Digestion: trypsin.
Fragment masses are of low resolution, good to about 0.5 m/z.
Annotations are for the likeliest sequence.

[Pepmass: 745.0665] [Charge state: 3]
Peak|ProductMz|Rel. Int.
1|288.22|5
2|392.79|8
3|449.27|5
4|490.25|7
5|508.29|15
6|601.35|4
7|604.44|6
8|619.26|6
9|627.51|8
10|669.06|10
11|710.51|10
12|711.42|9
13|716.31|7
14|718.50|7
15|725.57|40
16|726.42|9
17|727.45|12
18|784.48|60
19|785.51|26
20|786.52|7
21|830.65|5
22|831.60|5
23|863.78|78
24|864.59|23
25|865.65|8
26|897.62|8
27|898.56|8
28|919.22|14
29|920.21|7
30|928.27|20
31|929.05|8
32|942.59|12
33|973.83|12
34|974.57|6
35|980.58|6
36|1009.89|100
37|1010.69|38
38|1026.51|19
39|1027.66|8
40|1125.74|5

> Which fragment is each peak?
| m/z | ion |
|---|---|
| 288.22 | y2 |
| 784.48 | y7 |
| 392.79 | y7^2 |
| 897.62 | y8 |
| 449.27 | y8^2 |
| 1026.51 | y9 |
| 1125.74 | y10 |
| 627.51 | y11^2 |
| 863.78 | y15^2 |
| 928.27 | y16^2 |
| 1009.89 | y17^2 |
| 508.29 | b4 |
| 718.50 | b6 |
| 980.58 | b8 |
| 604.44 | b10^2 |
| 669.06 | b11^2 |
| 725.57 | b12^2 |
| 973.83 | b17^2 |
| 919.22 | y16-H2O^2 |
| 490.25 | b4-H2O |
| 785.51 | y7 isotope |
| 1027.66 | y9 isotope |

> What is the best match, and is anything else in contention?
SKYEPLFDKVELPNGVELR (0.99)

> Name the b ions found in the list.
b4, b6, b8, b10, b11, b12 and b17.

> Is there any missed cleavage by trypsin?
Missed cleavage count: 2; located after K2 and K9.

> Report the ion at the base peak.
m/z 1009.89 is due to y17^2, that is, the last 17 residues (YEPLFDKVELPNGVELR), charge 2+.

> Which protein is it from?
NADH-dependent flavin oxidoreductase (NWMN_0826, A0A0H3KBS1), residues 3 to 21.